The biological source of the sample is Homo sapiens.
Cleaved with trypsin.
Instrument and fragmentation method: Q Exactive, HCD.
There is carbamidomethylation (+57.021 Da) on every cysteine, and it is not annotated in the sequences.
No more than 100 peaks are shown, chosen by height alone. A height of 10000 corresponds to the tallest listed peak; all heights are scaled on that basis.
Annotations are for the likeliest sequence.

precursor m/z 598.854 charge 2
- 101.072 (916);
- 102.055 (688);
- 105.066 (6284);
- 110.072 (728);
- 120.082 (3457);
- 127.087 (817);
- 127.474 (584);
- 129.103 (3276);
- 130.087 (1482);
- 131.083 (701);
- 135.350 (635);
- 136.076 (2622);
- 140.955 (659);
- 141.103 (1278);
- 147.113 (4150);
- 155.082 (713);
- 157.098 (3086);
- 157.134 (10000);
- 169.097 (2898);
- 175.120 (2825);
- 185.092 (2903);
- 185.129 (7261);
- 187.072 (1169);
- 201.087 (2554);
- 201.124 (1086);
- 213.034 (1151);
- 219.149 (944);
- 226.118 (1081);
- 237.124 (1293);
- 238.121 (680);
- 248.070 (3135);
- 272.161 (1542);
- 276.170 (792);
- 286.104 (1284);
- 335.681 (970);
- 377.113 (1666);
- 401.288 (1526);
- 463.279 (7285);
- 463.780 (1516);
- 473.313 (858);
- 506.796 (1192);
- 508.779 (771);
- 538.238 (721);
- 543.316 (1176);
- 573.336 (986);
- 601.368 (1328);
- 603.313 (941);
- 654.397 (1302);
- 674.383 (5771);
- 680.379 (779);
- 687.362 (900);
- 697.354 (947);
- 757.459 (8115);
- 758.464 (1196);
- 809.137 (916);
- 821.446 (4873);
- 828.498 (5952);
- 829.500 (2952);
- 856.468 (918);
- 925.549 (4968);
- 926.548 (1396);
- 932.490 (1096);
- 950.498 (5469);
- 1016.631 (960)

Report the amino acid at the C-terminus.
That is lysine (K).

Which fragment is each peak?
mz,ion
147.113,y1
473.313,y4
601.368,y5
757.459,y7
828.498,y8
925.549,y9
463.279,y9^2
506.796,y10^2
185.129,b2
272.161,b3
129.103,y1-H2O
130.087,y1-NH3
157.134,a2
226.118,int PAG
101.072,imm Q
463.780,y9^2 13C
758.464,y7 13C
829.500,y8 13C
926.548,y9 13C

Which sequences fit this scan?
ALSPAGVQNLVK
Reliability: confident, 99%
Other candidates: none close

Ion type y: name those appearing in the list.
y1, y4, y5, y7, y8, y9 and y10.

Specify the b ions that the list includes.
b2 and b3.